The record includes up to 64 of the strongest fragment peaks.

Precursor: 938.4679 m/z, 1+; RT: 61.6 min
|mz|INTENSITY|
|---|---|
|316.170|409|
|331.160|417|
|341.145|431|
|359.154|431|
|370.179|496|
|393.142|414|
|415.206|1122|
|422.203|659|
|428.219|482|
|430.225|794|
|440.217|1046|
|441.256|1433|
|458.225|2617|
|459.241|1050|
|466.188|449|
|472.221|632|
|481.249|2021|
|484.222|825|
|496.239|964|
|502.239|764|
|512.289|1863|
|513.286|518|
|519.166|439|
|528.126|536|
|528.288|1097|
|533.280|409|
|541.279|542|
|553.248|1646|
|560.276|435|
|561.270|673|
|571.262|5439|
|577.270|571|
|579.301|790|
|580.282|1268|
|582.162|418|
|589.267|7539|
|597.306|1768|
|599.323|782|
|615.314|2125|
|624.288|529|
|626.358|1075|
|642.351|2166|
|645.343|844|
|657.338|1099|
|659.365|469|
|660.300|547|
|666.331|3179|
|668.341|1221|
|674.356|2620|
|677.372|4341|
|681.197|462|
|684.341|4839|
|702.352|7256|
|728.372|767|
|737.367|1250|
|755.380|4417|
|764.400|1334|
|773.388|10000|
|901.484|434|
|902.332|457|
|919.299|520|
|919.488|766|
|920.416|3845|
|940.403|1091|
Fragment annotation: 481.25: y4 | 677.37: y6 +PV | 764.40: y7 +S | 359.15: b4 | 458.23: b5 +V | 589.27: b6 +M | 702.35: b7 +L | 773.39: b8 +A | 341.15: b4-H2O | 440.22: b5-H2O | 571.26: b6-H2O | 684.34: b7-H2O | 755.38: b8-H2O | 331.16: a4 | 430.23: a5 | 561.27: a6 | 674.36: a7 | 316.17: MLA internal | 415.21: SPVM internal | 441.26: PVML internal | 512.29: PVMLA internal | 513.29: PVMLA internal M+1
Peptide matches:
1. SSSPVMLAF (confident)
Modifications: none; Chemical formula: C42H67N9O13S; Theoretical neutral mass: 937.4579 Da; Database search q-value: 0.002; Taxon: Homo sapiens; Residues the ladder does not order: none

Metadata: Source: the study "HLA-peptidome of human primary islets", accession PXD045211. The sample originates from Homo sapiens. Enzyme: none (no digestion step). Instrument | timsTOF SCP.